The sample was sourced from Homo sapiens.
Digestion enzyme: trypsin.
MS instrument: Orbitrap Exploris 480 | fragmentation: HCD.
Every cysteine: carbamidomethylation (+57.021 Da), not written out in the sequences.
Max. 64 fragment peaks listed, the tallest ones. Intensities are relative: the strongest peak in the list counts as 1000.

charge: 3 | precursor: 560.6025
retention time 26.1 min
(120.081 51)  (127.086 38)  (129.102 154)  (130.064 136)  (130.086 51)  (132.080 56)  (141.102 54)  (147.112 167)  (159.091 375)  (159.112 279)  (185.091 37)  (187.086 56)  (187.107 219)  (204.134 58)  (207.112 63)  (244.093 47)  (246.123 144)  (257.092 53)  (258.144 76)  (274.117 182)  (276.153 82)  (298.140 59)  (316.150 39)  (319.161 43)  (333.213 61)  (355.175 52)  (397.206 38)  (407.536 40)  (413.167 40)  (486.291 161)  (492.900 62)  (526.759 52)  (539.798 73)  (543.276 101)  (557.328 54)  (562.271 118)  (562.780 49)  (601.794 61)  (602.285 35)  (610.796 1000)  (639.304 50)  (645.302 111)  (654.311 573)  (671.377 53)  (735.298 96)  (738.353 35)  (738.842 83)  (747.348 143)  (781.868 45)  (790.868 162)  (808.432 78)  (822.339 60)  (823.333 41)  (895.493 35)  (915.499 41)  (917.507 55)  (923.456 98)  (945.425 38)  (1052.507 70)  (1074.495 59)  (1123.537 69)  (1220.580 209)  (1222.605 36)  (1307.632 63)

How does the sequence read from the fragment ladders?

Precursor record: m/z 560.6025 | charge 3+ | neutral mass 1678.786 Da.

y ions in order from the C-terminus, measured from water plus a proton (19.018):
y1 147.112: +128.094 = K
y2 276.153: +129.041 = E
y4 486.291: +210.138 = perhaps L/I + P (order unknown)
y5 557.328: +71.037 = A
y6 671.377: +114.049 = N
y7 808.432: +137.055 = H
y8 923.456: +115.024 = D
y9 1052.507: +129.051 = E
y10 1123.537: +71.030 = A
y11 1220.580: +97.043 = P
y12 1307.632: +87.052 = S
Last y ion to MH+: 372.16 = a gap consistent with W + W

Sequence with mass gaps: <gap 372.16>SPAEDHNA<gap 210.138>EK.

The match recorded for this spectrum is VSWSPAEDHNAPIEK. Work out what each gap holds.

The gap of 372.16 is VSW, calculated 372.180.
The gap of 210.138 is PI, calculated 210.137.
The peptide's calculated mass is 1678.795 Da.

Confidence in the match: 99%
Explained peaks: 129.102 y1-H2O+; 130.086 y1-NH3+; 147.112 y1+; 159.091 immonium W; 159.112 a2+; 185.091 SP internal; 187.107 b2+; 246.123 SW-CO internal; 258.144 y2-H2O+; 274.117 SW internal; 276.153 y2+; 298.140 PAE internal; 355.175 b3-H2O+; 413.167 PAED internal; 486.291 y4+; 526.759 y9++; 557.328 y5+; 562.271 y10++; 601.794 y11-H2O++; 602.285 y11-NH3++; 610.796 y11++; 645.302 y12-H2O++; 654.311 y12++; 671.377 y6+; 738.353 y13-H2O++; 738.842 y13-NH3++; 747.348 y13++; 781.868 y14-H2O++; 790.868 y14++; 808.432 y7+; 923.456 y8+; 1052.507 y9+; 1123.537 y10+; 1220.580 y11+; 1307.632 y12+